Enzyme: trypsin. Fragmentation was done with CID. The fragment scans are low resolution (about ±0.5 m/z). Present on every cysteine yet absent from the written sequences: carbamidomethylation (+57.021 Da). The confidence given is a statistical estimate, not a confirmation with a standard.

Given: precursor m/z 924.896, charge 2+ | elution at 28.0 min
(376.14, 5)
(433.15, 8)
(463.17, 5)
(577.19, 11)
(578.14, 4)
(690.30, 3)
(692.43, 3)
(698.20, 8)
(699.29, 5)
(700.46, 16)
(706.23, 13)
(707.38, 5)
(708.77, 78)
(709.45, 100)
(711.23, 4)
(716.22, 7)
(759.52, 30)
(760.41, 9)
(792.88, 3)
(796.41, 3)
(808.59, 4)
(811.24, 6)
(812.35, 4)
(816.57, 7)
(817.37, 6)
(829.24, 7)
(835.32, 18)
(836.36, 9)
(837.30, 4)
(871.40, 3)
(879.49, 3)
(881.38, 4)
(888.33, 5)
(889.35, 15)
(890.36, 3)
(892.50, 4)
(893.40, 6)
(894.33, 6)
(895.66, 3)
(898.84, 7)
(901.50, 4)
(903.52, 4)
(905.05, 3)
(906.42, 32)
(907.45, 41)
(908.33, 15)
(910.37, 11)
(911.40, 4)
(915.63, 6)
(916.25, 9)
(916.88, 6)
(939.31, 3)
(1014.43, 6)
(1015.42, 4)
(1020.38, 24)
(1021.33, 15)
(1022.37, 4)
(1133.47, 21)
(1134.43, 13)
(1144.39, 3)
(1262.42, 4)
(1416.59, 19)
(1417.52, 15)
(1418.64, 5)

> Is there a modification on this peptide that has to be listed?
No, nothing to report.

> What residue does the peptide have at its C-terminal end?
Arginine, R.

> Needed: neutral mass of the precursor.
By the relation M = (m/z − 1.00728) × 2, M is 1847.777 Da.

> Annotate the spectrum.
* 376.14 = y3 +SNR
* 463.17 = y4 +S
* 577.19 = y5 +N
* 706.23 = y6 +E
* 835.32 = y7 +E
* 906.42 = y8 +A
* 1020.38 = y9 +N
* 1133.47 = y10 +L
* 1262.42 = y11 +E
* 1416.59 = y13 +PG
* 708.77 = y13++
* 759.52 = y14++ +T
* 433.15 = b4
* 716.22 = b7 +PGE
* 829.24 = b8 +L
* 1014.43 = b10 +NA
* 888.33 = y8-H2O
* 889.35 = y8-NH3
* 698.20 = b7-H2O
* 811.24 = b8-H2O
* 578.14 = y5 13C
* 699.29 = b7-H2O 13C
* 707.38 = y6 13C
* 812.35 = b8-H2O 13C
* 836.36 = y7 13C
* 890.36 = y8-NH3 13C
* 1015.42 = b10 13C
* 1021.33 = y9 13C
* 1134.43 = y10 13C
* 1417.52 = y13 13C

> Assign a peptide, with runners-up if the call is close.
TDDTPGELNAEENSSNR (99%)

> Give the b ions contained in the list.
b4, b7, b8 and b10.

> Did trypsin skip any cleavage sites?
The peptide contains none.

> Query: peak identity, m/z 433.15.
m/z 433.15: b4, the first 4 residues (TDDT), charge 1+.